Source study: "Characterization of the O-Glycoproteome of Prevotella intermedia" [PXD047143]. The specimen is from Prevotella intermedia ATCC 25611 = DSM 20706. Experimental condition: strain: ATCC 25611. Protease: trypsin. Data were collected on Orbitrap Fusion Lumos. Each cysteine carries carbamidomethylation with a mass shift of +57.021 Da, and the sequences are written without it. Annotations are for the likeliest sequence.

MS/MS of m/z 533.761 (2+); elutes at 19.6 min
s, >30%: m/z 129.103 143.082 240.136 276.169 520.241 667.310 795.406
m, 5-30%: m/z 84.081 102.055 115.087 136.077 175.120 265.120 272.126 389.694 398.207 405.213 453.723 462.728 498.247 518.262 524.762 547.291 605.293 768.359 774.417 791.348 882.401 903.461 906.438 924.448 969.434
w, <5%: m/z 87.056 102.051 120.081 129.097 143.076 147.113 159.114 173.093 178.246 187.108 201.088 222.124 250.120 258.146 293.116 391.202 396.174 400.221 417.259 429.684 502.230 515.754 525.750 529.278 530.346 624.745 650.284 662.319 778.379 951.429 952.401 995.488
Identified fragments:
y1 +R 175.120
y2 +T 276.169
y3 +E 405.213
y4 +D 520.241
y5 +F 667.310
y6 +K 795.406
y6^2 398.207
y7 +E 924.448
y7^2 462.728
y8 +A 995.488
y8^2 498.247
b2 +AA 143.082
b3 +E 272.126
b4 +K 400.221
b5 +F 547.291
b6 +D 662.319
y4-18 502.230
y5-17 650.284
y6-17 778.379
y6-17^2 389.694
y7-18 906.438
y7-18^2 453.723
b5-18 529.278
a2 115.087
parent-18^2 524.762
internal AE-28 173.093
internal AE 201.088
internal EK-18 240.136
internal EK 258.146
internal KFD 391.202
imm. K-17 84.081
imm. E 102.055
imm. F 120.081
Sequence: AAEKFDETR (high)
Explained intensity: 69%
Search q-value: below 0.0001
From protein: RNA polymerase sigma factor RpoD (CLI71_08995, A0A0H5B938)
Species: Prevotella intermedia
Stretches of unproven order: none
Likely interfering peptide: VSNYSGNAEK (2+, m/z 534.75): y1 147.113, b2 187.108, y5 518.262, y6 605.293, y7 768.359, y8 882.401, y9 969.434